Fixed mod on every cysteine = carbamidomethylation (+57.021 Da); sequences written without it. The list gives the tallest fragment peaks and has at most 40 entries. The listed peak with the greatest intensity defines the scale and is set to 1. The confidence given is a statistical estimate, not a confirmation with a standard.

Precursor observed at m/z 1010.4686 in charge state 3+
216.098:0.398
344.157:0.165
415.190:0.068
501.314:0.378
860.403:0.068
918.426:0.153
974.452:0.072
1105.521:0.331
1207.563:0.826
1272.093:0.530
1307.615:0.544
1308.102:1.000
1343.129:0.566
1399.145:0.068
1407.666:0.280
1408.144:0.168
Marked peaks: 501.314 (y5), 860.403 (y15^2+), 974.452 (y17^2+ +LD), 1105.521 (y19^2+ +YV), 1207.563 (y21^2+ +GF), 1272.093 (y22^2+ +E), 1307.615 (y23^2+ +A), 1343.129 (y24^2+ +A), 216.098 (b2 +SQ), 344.157 (b3 +Q), 415.190 (b4 +A)
Best hit: SQQAAEGFYVLDECELRDTAEDGGIVR picked at isotope +1
Confidence: 80%
Not ruled out: SQEAAEGFYVLDECELRDTAEDGGIVR [10%]

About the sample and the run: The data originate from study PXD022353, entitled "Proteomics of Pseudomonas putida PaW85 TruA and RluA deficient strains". The biological material was derived from Pseudomonas putida KT2440. Sample details: strain: PaW85 (KT2440 isogenic); material: whole cells; genotype: rluA deletion; medium: M9 glucose + casamino acids; time: mid-log phase. The sample was digested using trypsin. The peptides were measured on LTQ Orbitrap XL.